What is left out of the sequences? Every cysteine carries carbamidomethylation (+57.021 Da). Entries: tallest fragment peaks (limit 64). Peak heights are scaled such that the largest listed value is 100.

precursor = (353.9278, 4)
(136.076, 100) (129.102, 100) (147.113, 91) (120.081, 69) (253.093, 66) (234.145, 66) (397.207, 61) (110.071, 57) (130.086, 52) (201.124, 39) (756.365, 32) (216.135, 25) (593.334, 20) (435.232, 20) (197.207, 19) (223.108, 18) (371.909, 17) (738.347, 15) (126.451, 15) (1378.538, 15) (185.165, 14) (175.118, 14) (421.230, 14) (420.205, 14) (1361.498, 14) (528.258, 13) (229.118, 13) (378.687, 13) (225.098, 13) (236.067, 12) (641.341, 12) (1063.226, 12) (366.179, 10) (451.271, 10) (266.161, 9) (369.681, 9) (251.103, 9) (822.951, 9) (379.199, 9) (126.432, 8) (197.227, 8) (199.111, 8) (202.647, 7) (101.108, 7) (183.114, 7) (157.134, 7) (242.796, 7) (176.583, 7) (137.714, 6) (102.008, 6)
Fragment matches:
147.113: y1 +K
234.145: y2 +S
397.207: y3 +Y
199.111: y3^2
229.118: b2 +LD
366.179: b3 +H
641.341: b5 +KF
756.365: b6 +D
378.687: b6^2
435.232: b7^2 +L
129.102: y1-H2O
130.086: y1-NH3
216.135: y2-H2O
379.199: y3-H2O
738.347: b6-H2O
369.681: b6-H2O^2
201.124: a2
223.108: internal YS-CO
225.098: internal DH-CO
251.103: internal YS
253.093: internal DH
266.161: internal HK
528.258: internal DHKF
101.108: immonium K
110.071: immonium H
120.081: immonium F
136.076: immonium Y
ID: LDHKFDLM(ox)YSK (almost certain)
Modifications: oxidation on M8 | Chemical formula: C64H97N15O19S | Precursor mass error: +1.1 ppm | Matched intensity: 78% | Backbone bonds with an ion: 8 of 10 | Protein match: Tubulin alpha chain (SMACR_04628, A0A8S9A4Y9) | Taxon: Sordaria macrospora | Measured neutral mass: 1411.682 Da | Order not fixed by the main ion series: L1-D2, K4-F5

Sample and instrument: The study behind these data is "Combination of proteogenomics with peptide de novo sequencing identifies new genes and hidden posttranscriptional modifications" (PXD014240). Species sampled: Sordaria macrospora. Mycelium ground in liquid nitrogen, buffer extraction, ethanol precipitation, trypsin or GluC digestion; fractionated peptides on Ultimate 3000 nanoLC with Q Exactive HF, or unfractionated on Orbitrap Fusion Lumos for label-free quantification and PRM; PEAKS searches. The sample was digested using trypsin.